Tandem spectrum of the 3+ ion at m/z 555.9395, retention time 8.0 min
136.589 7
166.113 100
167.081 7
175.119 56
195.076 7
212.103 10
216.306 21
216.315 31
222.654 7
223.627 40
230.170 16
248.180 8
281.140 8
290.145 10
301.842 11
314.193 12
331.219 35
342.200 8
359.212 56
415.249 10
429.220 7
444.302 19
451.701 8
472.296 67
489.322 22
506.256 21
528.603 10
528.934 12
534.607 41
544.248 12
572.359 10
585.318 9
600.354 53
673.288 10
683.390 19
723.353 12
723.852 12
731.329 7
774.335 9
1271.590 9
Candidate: [TMT6plex]-EIQM[Oxidation]QTEDDRR 0.99
Modified residues: a TMT 6/10/11-plex tag on the N-terminus and oxidation on M4
Calculated monoisotopic mass: 1664.7991 Da
Precursor error: -1.4 ppm
Intensity explained: 71%
Bonds covered: 7 of 10
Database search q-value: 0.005
Source protein: Paramyosin (A0A286QYA2)
Observed mass: 1664.797 Da
Fragment assignments: y2++ 166.113, y1 175.119, y3++ 223.627, whole tag 230.170, y4++ 281.140, y2-NH3 314.193, y2 331.219, b1 359.212, y3-NH3 429.220, a2 444.302, y7-NH3++ 451.701, b2 472.296, precursor-CH4SO+++ 534.607, y4-NH3 544.248, a3 572.359, b3 600.354, y5-NH3 673.288, b4-CH4SO 683.390, y6-NH3 774.335, b9-CH4SO 1271.590

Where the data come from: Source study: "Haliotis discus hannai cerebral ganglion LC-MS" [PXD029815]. Material from Haliotis discus hannai was analysed. Conditions of this sample: run type: fraction series; material: cerebral ganglion; time of day: 00:00 (group D) and 12:00 (group L) mixed in TMT set. For digestion, trypsin was used. The instrument in this experiment was LTQ FT; ions were fragmented by HCD.